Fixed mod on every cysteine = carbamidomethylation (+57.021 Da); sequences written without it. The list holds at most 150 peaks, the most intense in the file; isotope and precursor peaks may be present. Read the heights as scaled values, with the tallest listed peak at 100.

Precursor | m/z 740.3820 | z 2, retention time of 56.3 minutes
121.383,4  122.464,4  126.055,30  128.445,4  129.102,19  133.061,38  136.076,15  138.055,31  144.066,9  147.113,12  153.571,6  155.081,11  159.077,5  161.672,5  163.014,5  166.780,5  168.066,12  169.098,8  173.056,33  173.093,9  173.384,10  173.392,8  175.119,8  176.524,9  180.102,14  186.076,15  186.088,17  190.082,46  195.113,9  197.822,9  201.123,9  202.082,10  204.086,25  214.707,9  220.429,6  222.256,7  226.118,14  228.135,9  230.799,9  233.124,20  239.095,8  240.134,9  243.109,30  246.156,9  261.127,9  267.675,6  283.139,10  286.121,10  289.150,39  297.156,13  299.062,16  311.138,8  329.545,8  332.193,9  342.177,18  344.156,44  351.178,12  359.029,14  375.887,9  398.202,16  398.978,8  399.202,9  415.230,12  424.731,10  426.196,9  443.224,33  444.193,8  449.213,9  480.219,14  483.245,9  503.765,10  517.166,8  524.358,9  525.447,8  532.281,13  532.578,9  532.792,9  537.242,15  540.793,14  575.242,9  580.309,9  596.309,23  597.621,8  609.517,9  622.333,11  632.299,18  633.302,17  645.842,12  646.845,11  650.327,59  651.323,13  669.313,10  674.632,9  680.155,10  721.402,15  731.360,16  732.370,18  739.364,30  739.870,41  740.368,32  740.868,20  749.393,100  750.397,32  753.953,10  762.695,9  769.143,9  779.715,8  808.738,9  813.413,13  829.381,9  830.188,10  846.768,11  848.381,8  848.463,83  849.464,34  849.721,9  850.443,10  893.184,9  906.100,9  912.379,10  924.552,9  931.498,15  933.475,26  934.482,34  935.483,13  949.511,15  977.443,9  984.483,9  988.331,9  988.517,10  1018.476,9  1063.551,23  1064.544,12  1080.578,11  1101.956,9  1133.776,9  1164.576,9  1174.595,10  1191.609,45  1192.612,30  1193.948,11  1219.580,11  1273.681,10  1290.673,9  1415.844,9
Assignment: VNHEGLVVTGGQVGN (secure)
PTMs: none
Elemental formula: C62H102N20O22
Mass error: +1.1 ppm
Share of listed intensity explained: 43%
Bond coverage: 12 of 14
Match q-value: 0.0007
Neutral mass: 1478.749 Da
Residues whose order the peaks leave open: V1-H3
Explained peaks: 133.061: y1 | 159.077: internal-TG | 173.056: y2-NH3 | 186.088: internal-GQ | 190.082: y2 | 201.123: internal-VT | 228.135: internal-QV | 243.109: internal-GGQ | 289.150: y3 | 342.177: internal-GGQV | 344.156: internal-TGGQ | 351.178: b3 | 424.731: b8++ | 480.219: b4 | 503.765: b10++ | 532.281: b11++ | 537.242: b5 | 596.309: b12++ | 622.333: a6 | 632.299: y7 | 645.842: b13++ | 650.327: b6 | 721.402: a7 | 731.360: y8 | 732.370: b7-NH3 | 749.393: b7 | 750.397: b7 13C | 813.413: y9-NH3 | 848.463: b8 | 849.464: b8 13C | 931.498: b9-H2O | 949.511: b9 | 988.517: b10-H2O | 1063.551: b11 | 1174.595: b12-NH3 | 1191.609: b12 | 1192.612: b12 13C | 1290.673: b13

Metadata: Label-free metaproteomics of stool microbes from healthy volunteers and ulcerative colitis patients, run in parallel with 16S rRNA sequencing, to find proteins differing between the groups. A subset of samples was also enriched with a biotinylated fluorophosphonate probe to profile active serine hydrolases. The sample: organism: human gut microbiota; material: fecal microbes (stool). Peptides were generated by digestion with trypsin. The instrument in this experiment was Orbitrap Fusion; ions were fragmented by HCD.